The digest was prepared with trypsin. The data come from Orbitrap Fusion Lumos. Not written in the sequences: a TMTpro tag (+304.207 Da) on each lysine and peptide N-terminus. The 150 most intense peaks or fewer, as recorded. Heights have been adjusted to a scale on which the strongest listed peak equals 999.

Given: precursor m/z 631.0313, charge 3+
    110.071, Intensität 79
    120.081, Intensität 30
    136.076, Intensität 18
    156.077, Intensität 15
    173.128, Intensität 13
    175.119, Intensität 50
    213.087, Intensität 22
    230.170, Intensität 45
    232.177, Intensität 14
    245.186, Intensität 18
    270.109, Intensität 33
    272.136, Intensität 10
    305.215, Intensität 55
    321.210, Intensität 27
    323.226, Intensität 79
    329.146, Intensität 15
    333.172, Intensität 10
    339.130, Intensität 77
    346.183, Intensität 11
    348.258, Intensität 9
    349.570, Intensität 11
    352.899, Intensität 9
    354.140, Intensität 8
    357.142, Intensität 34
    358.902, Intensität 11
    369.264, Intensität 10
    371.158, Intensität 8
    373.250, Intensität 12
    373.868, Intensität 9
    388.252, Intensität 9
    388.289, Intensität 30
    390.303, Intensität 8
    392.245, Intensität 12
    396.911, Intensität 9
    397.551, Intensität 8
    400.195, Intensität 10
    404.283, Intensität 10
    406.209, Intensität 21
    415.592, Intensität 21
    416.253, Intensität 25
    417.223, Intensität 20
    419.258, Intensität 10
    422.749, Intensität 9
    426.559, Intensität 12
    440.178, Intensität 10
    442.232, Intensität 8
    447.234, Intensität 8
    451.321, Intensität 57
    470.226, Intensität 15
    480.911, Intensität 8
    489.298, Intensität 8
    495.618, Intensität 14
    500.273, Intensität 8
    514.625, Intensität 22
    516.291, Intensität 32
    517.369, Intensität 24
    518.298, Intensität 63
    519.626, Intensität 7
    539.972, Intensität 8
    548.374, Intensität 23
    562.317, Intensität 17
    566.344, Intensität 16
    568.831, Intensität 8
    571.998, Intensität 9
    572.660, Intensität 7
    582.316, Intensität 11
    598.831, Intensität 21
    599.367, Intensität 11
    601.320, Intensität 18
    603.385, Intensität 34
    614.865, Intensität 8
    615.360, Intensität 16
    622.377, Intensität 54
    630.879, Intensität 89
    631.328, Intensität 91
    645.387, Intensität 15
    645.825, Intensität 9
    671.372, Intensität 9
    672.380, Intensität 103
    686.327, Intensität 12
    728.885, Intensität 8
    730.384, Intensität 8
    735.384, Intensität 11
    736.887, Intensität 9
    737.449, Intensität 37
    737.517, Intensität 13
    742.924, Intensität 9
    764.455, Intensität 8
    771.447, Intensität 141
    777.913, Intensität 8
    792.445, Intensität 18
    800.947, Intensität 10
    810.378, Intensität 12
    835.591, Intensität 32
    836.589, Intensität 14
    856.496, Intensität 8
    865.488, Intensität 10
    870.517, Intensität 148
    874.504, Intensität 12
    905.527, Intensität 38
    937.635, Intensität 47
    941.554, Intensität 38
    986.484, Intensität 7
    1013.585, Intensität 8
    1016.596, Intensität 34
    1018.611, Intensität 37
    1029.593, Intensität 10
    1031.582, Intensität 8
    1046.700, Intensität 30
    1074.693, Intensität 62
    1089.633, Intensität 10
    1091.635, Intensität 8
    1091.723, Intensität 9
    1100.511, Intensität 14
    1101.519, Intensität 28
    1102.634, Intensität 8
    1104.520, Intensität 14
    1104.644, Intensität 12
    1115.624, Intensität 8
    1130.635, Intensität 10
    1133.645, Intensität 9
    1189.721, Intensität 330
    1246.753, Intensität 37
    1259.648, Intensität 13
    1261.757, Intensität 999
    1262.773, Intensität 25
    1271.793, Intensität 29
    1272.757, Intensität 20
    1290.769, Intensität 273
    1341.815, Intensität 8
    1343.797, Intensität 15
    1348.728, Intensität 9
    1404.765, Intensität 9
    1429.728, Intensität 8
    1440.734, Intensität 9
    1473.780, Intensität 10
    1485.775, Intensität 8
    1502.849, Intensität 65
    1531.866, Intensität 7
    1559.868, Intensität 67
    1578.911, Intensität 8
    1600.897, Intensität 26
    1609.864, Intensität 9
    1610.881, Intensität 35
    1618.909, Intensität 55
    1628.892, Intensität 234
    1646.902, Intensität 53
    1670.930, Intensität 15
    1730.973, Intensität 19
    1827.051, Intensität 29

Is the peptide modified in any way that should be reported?
Negative.

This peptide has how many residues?
The peptide has 12 residues.

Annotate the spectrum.
110.071 = imm(H); 245.186 = y2; 270.109 = internal PDG; 305.215 = cleaved tag; 354.140 = internal THD; 357.142 = internal PDGS; 369.264 = b1++; 371.158 = internal TPDG; 470.226 = internal PDGSI; 601.320 = y6; 737.517 = b1; 742.924 = b8-H2O++; 937.635 = b3; 1046.700 = a4; 1074.693 = b4; 1189.721 = b5; 1262.773 = a6; 1272.757 = b6-H2O; 1290.769 = b6; 1502.849 = b8; 1531.866 = a9; 1559.868 = b9; 1618.909 = a10; 1628.892 = b10-H2O; 1646.902 = b10

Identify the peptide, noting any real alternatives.
KVTHDTPDGSIL (firm, 99%)

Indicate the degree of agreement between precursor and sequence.
Against the calculated m/z of 631.0309, the error is +0.7 ppm.

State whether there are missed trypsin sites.
The number of missed sites is 1: after K1.